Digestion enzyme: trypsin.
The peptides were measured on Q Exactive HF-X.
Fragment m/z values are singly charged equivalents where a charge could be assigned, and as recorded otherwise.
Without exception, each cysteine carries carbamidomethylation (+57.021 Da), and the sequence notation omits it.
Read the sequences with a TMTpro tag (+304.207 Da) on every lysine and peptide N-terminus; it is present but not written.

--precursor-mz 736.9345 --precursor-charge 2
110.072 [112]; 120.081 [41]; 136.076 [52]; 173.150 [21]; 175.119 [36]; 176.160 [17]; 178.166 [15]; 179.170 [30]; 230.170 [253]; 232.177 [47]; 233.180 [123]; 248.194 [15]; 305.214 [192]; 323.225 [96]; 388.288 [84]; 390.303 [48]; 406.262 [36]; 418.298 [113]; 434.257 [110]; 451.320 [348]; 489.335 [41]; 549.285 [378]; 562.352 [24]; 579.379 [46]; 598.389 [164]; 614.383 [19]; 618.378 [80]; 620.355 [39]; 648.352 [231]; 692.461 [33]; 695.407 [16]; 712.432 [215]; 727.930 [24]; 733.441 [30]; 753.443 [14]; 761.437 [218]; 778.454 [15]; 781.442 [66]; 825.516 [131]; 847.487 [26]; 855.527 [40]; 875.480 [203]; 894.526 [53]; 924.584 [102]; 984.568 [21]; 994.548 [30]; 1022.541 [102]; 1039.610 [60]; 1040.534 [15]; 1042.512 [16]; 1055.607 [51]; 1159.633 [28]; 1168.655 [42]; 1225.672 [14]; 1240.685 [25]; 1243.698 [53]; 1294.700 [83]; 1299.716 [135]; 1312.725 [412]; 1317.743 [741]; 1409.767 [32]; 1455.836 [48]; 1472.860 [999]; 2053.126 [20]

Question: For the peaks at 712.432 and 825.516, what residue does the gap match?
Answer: The separation is 113.084, consistent with leucine or isoleucine (L/I) at residue mass 113.084.

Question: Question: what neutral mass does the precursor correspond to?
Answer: It comes to 1471.854 Da, via (m/z − 1.00728) × 2.

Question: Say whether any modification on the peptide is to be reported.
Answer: No, none to report.

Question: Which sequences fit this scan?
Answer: EDVLNFK (prob. 0.99)

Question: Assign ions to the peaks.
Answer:
precursor: 1472.86
b2: 549.29
y1: 451.32
b3: 648.35
b4: 761.44
y3: 712.43
b5: 875.48
intact tag: 305.21
y2: 598.39
y4: 825.52
b1: 434.26
y5: 924.58
b6: 1022.54
y6: 1039.61
F immonium: 120.08
a3: 620.36
a1: 406.26
a4: 733.44
a6: 994.55
a5: 847.49
precursor-H2O++: 727.93
y3-NH3: 695.41